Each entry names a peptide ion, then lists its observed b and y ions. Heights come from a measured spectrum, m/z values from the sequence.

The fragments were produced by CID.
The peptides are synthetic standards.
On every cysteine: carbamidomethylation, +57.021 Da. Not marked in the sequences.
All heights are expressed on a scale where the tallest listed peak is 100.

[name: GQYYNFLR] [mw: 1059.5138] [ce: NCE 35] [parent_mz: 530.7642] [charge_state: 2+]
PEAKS
175.119; 5 = y1
186.087; 23 = b2
288.203; 9 = y2
349.151; 17 = b3
356.692; 2 = y5++
435.271; 10 = y3
438.224; 14 = y6++
502.253; 15 = y7++
512.214; 36 = b4
549.314; 17 = y4
626.257; 3 = b5
712.378; 48 = y5
773.325; 3 = b6
875.441; 100 = y6
886.409; 4 = b7
$$$$

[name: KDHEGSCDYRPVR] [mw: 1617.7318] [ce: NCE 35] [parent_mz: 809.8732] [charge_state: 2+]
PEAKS
371.240; 7 = y3
510.231; 4 = b4
526.751; 1 = y8++
527.341; 2 = y4
546.706; 2 = b9++
555.261; 7 = y9++
654.284; 2 = b6
673.283; 6 = b11++
688.312; 100 = y11++
690.405; 64 = y5
722.817; 6 = b12++
745.826; 11 = y12++
814.315; 2 = b7
929.342; 51 = b8
1052.494; 1 = y8
1092.405; 4 = b9
1109.516; 6 = y9
1238.558; 2 = y10
1248.506; 4 = b10
$$$$

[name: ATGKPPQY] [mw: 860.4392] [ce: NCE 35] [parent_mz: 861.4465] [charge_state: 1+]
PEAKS
407.193; 6 = y3
455.261; 3 = b5
504.245; 100 = y4
632.340; 2 = y5
680.373; 6 = b7
689.362; 3 = y6
$$$$

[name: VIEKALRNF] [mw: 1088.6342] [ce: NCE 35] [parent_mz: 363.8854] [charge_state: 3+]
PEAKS
166.086; 3 = y1
213.160; 15 = b2
310.679; 2 = y5++
342.202; 1 = b3
374.727; 5 = y6++
436.230; 3 = y3
439.248; 100 = y7++
462.785; 3 = b8++
495.790; 62 = y8++
549.314; 1 = y4
620.352; 3 = y5
$$$$

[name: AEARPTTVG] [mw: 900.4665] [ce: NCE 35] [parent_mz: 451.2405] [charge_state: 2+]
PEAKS
175.108; 4 = y2
201.087; 5 = b2
364.190; 2 = b7++
413.725; 100 = b8++
428.225; 5 = b4
474.256; 4 = y5
626.326; 3 = b6
630.357; 1 = y6
701.394; 9 = y7
727.373; 14 = b7
$$$$

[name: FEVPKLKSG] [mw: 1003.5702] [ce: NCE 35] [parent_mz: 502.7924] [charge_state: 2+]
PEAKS
277.118; 63 = b2
315.203; 6 = y6++
364.737; 22 = y7++
376.187; 15 = b3
404.250; 6 = y4
421.760; 6 = b7++
429.258; 11 = y8++
465.276; 9 = b8++
473.239; 4 = b4
532.345; 6 = y5
601.334; 4 = b5
629.398; 100 = y6
714.419; 4 = b6
728.466; 37 = y7
842.513; 9 = b7
857.509; 4 = y8
$$$$

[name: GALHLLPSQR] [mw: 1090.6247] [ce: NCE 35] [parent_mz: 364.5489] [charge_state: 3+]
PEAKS
129.066; 2 = b2
244.135; 39 = y4++
303.178; 100 = y2
351.719; 4 = b7++
379.209; 4 = b4
390.210; 4 = y3
482.290; 13 = y8++
487.262; 46 = y4
492.293; 3 = b5
605.377; 16 = b6
$$$$

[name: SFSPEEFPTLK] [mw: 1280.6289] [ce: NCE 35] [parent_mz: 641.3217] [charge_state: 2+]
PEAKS
235.108; 12 = b2
322.140; 15 = b3
458.297; 15 = y4
480.755; 80 = y8++
524.271; 100 = y9++
548.235; 2 = b5
605.366; 12 = y5
677.278; 5 = b6
734.408; 7 = y6
824.346; 6 = b7
863.451; 4 = y7
960.504; 51 = y8
1047.536; 36 = y9
1135.531; 2 = b10
$$$$

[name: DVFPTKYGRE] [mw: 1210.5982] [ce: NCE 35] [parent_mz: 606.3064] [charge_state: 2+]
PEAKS
215.103; 9 = b2
326.674; 9 = y5++
361.183; 9 = y3
362.171; 5 = b3
377.198; 4 = y6++
425.725; 79 = y7++
459.224; 7 = b4
499.259; 100 = y8++
524.246; 30 = y4
532.780; 10 = b9++
548.793; 26 = y9++
560.271; 2 = b5
652.341; 10 = y5
753.389; 9 = y6
850.442; 72 = y7
851.430; 24 = b7
997.510; 6 = y8
$$$$

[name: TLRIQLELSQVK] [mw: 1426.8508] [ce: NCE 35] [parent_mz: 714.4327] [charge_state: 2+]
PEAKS
215.139; 1 = b2
246.181; 16 = y2
352.203; 3 = y6++
363.237; 3 = b6++
371.240; 24 = b3
374.240; 5 = y3
408.745; 5 = y7++
427.758; 11 = b7++
461.272; 28 = y4
472.774; 4 = y8++
484.324; 41 = b4
527.816; 20 = b9++
529.316; 5 = y9++
574.356; 57 = y5
591.846; 11 = b10++
607.367; 31 = y10++
612.383; 27 = b5
641.380; 34 = b11++
663.909; 11 = y11++
703.398; 27 = y6
725.467; 23 = b6
816.483; 14 = y7
854.509; 100 = b7
944.541; 9 = y8
967.594; 74 = b8
1054.625; 30 = b9
1057.625; 22 = y9
1182.684; 72 = b10
1213.726; 1 = y10
1281.753; 73 = b11
$$$$

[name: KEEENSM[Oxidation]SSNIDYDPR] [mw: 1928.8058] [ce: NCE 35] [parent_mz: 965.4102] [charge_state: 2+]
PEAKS
272.172; 20 = y2
387.199; 2 = y3
550.262; 8 = y4
630.273; 1 = b5
665.289; 7 = y5
778.373; 2 = y6
864.340; 2 = b7
892.416; 3 = y7
901.363; 4 = y15++
979.448; 2 = y8
1066.480; 4 = y9
1152.447; 2 = b10
1213.515; 1 = y10
1265.531; 6 = b11
1300.547; 2 = y11
1380.558; 19 = b12
1414.590; 2 = y12
1543.633; 5 = y13
1658.649; 100 = b14
$$$$

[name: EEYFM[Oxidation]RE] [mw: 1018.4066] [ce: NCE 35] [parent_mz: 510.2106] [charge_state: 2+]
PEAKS
148.060; 2 = y1
259.092; 8 = b2
299.636; 5 = y4++
304.162; 72 = y2
381.168; 90 = y5++
422.156; 3 = b3
436.684; 3 = b6++
445.689; 2 = y6++
451.197; 100 = y3
598.265; 78 = y4
716.260; 2 = b5
761.329; 29 = y5
872.361; 2 = b6
$$$$